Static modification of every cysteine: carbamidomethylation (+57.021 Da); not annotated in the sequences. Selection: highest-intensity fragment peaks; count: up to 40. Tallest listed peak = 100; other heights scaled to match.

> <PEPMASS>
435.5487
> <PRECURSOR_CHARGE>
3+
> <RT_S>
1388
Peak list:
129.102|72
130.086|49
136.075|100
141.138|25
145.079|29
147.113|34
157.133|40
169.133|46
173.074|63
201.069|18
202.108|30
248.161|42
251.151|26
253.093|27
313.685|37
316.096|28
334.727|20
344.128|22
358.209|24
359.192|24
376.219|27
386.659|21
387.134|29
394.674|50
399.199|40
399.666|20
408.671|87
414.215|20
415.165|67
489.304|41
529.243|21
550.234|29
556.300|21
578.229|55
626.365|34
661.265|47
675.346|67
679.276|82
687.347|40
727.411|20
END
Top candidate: M(ox)VD(-h2o)AYTHIQTK
Match confidence: 0.85
Also possible: other [0.15]
Modified residues: oxidation on M1 and dehydration on D3 | Monoisotopic mass: 1303.6231 Da | Intensity explained: 62% | Backbone bonds with an ion: 8 of 10 | Source protein: Thioredoxin peroxidase (Fjoh_2117, A5FI28) | Position in protein: 173-183 | Protein's organism: Flavobacterium johnsoniae | Stretches of unproven order: M1-D3
Fragment assignments: 136.075 Imm-Y | 408.671 b7++ | 679.276 b6 | 129.102 y1-H2O | 415.165 b4 | 578.229 b5 | 130.086 y1-NH3 | 661.265 b6-H2O | 248.161 y2 | 489.304 y4 | 313.685 y5++ | 147.113 y1 | 626.365 y5 | 550.234 a5 | 376.219 y3 | 251.151 int HI | 359.192 y3-NH3 | 358.209 y3-H2O | 344.128 b3 | 529.243 b9++ | 399.666 b7-H2O++ | 727.411 y6 | 414.215 precursor-CH4SO+++

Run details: The analysed material came from Flavobacterium johnsoniae UW101. Sample details: strain: UW101; extract: SDS-PAGE gel bands, trypsin digest. Digestion protease: trypsin. Instrument: Orbitrap Fusion Lumos.